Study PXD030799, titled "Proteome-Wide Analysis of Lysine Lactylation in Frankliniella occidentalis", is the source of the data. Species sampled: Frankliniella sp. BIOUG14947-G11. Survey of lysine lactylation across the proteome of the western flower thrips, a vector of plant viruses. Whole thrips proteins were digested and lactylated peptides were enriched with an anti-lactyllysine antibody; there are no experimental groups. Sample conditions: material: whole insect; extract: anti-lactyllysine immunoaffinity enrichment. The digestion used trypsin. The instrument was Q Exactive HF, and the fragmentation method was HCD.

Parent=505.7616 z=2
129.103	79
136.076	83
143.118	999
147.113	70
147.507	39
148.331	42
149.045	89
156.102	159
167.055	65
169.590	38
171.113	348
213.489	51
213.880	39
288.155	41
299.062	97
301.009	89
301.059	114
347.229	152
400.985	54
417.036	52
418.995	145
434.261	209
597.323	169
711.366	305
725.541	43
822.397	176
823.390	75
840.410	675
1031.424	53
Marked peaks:
147.113: y1
347.229: y2
434.261: y3
597.323: y4
711.366: y5
840.410: y6
171.113: b2
129.103: y1-18
822.397: y6-18
823.390: y6-17
143.118: a2
288.155: int(SK[+72.0211])
136.076: immonium Y
Best match: AVENYSK[+72.0211]K
Probability correct: 90%
Other candidates: none close
Formula: C44H71N11O16
Precursor error: +0.6 ppm
Bond coverage: 6 of 7
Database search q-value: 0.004
Neutral mass: 1009.509 Da
Residues whose order the peaks leave open: A1-V2